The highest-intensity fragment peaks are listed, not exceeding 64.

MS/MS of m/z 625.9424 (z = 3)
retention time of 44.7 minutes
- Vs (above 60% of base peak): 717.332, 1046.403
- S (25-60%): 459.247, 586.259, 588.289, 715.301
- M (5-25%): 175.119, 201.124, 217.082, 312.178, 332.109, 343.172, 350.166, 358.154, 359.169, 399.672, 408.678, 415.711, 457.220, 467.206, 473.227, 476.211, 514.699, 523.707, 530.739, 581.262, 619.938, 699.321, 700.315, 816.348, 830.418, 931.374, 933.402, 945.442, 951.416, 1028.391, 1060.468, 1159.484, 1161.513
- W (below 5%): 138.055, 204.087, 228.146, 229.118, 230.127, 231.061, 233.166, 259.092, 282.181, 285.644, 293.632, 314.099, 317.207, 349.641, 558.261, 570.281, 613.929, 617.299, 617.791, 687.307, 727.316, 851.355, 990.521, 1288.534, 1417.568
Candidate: RADNEETDDIEEFHR (confidence 99%)
Molecular formula: C76H114N24O32
Theoretical neutral mass: 1874.8031 Da
Mass error: +1.2 ppm
Cleavages seen: 13 of 14
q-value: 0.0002
Source protein: Uncharacterized protein (WBGene00111438, A0A454XUG5)
Position in protein: 1545-1559
Organism: Pristionchus pacificus
Labelled peaks: 175.12: y(1), 312.18: y(2), 459.25: y(3), 230.13: y(3)++, 588.29: y(4), 717.33: y(5), 359.17: y(5)++, 830.42: y(6), 415.71: y(6)++, 945.44: y(7), 473.23: y(7)++, 1060.47: y(8), 530.74: y(8)++, 1161.51: y(9), 581.26: y(9)++, 228.15: b(2), 343.17: b(3), 457.22: b(4), 586.26: b(5), 293.63: b(5)++, 715.30: b(6), 358.15: b(6)++, 816.35: b(7), 408.68: b(7)++, 931.37: b(8), 1046.40: b(9), 523.71: b(9)++, 1159.48: b(10), 1288.53: b(11), 1417.57: b(12), 851.36: b(14)++, 570.28: y(4)-H2O, 285.64: y(4)-H2O++, 699.32: y(5)-H2O, 350.17: y(5)-H2O++, 349.64: b(6)-NH3++, 399.67: b(7)-H2O++, 1028.39: b(9)-H2O, 514.70: b(9)-H2O++, 558.26: a(5), 687.31: a(6), 619.94: precursor-H2O+++, 201.12: DI-CO internal, 217.08: TD internal, 229.12: DI internal, 231.06: DD internal, 259.09: EE internal, 314.10: TDD-H2O internal, 332.11: TDD internal

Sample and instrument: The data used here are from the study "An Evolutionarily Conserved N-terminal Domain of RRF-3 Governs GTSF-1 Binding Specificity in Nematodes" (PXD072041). Species in the dataset: Caenorhabditis briggsae and Pristionchus pacificus. Recorded for this sample: material: whole animals (gravid adults); genotype: wild type; treatment: IgG control (rabbit IgG); time: adult; extract: immunoprecipitation. Cleavage enzyme: trypsin. Setup: Q Exactive Plus, HCD.